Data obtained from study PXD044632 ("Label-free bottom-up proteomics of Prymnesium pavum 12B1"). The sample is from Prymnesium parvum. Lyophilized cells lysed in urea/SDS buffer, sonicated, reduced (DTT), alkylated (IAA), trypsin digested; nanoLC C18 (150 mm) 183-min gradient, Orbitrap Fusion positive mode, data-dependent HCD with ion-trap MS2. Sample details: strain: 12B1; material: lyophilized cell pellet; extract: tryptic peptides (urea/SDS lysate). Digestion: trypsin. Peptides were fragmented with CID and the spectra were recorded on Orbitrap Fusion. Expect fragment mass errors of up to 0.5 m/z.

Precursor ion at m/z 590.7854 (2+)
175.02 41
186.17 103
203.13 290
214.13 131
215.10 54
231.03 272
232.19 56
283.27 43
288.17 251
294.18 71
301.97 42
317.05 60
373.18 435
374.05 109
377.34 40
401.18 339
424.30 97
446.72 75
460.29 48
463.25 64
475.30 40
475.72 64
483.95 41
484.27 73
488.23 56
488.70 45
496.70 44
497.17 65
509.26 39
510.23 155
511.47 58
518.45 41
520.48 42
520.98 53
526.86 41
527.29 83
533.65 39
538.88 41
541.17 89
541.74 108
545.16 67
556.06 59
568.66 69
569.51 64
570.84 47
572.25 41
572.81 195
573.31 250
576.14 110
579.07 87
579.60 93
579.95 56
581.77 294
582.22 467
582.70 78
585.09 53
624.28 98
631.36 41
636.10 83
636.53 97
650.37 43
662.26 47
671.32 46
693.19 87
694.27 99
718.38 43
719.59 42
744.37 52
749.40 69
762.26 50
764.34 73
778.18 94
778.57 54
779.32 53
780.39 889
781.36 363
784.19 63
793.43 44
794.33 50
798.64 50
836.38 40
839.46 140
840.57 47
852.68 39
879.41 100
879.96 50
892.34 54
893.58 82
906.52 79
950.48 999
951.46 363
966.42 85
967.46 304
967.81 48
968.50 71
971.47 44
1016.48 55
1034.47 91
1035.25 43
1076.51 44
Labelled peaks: a2 (203.13), b2-NH3 (214.13), b2 (231.03), b3 (288.17), a4 (373.18), b4 (401.18), a5 (460.29), y5 (463.25), b5 (488.23), y11(2+) (541.74), parent-H2O(2+) (582.22), b7 (718.38), y8 (780.39), y8 13C (781.36), y9 (893.58), b9 (906.52), y10 (950.48), y10 13C (951.46), b11-H2O (1016.48), b11 (1034.47)
Top hit: VMGISTEGMGAK (high)
Modified residues: none; Elemental formula: C48H85N13O17S2; Calculated mass: 1179.5628 Da; Precursor mass error: -5.5 ppm; Explained intensity: 48%; Bond coverage: 8 of 11; Organism: Prymnesium parvum; Measured neutral mass: 1179.556 Da; Order not shown by the fragments: T6-E7, G8-M9, G10-A11